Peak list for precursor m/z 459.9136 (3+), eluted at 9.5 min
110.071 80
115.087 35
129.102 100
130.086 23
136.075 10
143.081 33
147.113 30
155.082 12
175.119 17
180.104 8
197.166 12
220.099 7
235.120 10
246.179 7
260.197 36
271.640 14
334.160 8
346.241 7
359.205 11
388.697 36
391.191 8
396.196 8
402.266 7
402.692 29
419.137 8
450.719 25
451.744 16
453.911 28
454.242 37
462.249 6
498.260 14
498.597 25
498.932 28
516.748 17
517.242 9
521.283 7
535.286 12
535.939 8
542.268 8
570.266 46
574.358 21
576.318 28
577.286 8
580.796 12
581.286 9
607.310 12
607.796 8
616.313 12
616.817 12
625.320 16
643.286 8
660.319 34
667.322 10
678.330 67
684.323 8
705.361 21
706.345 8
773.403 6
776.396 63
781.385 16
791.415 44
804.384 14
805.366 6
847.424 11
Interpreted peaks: 147.113 y1 +K, 346.241 y3 +KA, 574.358 y5 +ID, 570.266 b4, 667.322 b5 +P, 334.160 b5++, 804.384 b6 +H, 402.692 b6++, 516.748 b8++ +ID, 580.796 b9++ +K, 616.313 b10++ +A, 129.102 y1-H2O, 130.086 y1-NH3, 450.719 b7-NH3++, 607.310 b10-H2O++, 607.796 b10-NH3++, 542.268 a4, 453.911 parent-H2O+++, 454.242 parent-NH3+++, 110.071 imm. H, 136.075 imm. Y, 616.817 b10++ iso1
Shortlist:
1. SRYYPHIDKAK (prob. 99%)
Modified residues: none
Molecular formula: C63H96N18O17
Calculated mass: 1376.7201 Da
Precursor mass error: -0.8 ppm
Backbone bonds with an ion: 6 of 10
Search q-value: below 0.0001
From protein: D-alanyl-D-alanine dipeptidase (Amuc_1627, B2UM03)
Protein positions: 128-138
Taxon: Akkermansia muciniphila
Neutral mass: 1376.719 Da
Apparently also in the isolation window: KISESDLK, 2+, precursor 460.26. Ions: 260.197 y2, 660.319 b6, 678.330 y6, 773.403 b7, 791.415 y7

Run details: The sample under study is from Akkermansia muciniphila ATCC BAA-835. Conditions of this sample: strain: MucT (ATCC BAA-835); material: cells; medium: basal medium; treatment: vehicle control; time: 12 h. Proteins were digested with trypsin. Mass spectrometer Orbitrap Exploris 480, fragmentation HCD.